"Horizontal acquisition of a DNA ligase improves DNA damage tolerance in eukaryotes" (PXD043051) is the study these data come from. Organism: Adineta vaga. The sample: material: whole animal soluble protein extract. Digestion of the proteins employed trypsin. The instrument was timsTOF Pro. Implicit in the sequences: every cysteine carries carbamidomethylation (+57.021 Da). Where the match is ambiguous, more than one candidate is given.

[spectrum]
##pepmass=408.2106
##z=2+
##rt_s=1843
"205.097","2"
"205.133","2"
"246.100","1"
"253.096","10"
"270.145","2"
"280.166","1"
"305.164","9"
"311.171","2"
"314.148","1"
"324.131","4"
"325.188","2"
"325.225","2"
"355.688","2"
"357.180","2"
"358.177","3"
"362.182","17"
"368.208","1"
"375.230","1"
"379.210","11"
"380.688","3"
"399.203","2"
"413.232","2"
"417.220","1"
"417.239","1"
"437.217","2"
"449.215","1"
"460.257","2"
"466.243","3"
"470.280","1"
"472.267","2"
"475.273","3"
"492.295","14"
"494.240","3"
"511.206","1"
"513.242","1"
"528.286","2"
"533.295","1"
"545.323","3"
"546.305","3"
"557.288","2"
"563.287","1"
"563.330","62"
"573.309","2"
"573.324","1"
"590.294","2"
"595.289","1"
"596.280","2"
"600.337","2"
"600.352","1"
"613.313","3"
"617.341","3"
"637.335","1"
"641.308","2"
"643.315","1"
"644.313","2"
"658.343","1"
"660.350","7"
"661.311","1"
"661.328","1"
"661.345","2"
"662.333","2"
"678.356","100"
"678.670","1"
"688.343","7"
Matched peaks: 379.210: y3; 492.295: y4; 563.330: y5; 678.356: y6; 253.096: b2; 324.131: b3; 437.217: b4; 494.240: b5; 641.308: b6; 305.164: y2-NH3; 362.182: y3-NH3; 475.273: y4-NH3; 546.305: y5-NH3; 660.350: y6-H2O; 661.328: y6-NH3; 466.243: a5; 613.313: a6; 399.203: p-H2O²⁺; 205.097: int. GF; 357.180: int. DALG
Leading candidate: HDALGFR [0.99]
Modified residues: none | Backbone bonds with an ion: 6 of 6 | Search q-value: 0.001 | Neutral mass: 814.407 Da | Specificity: one end was not made by the enzyme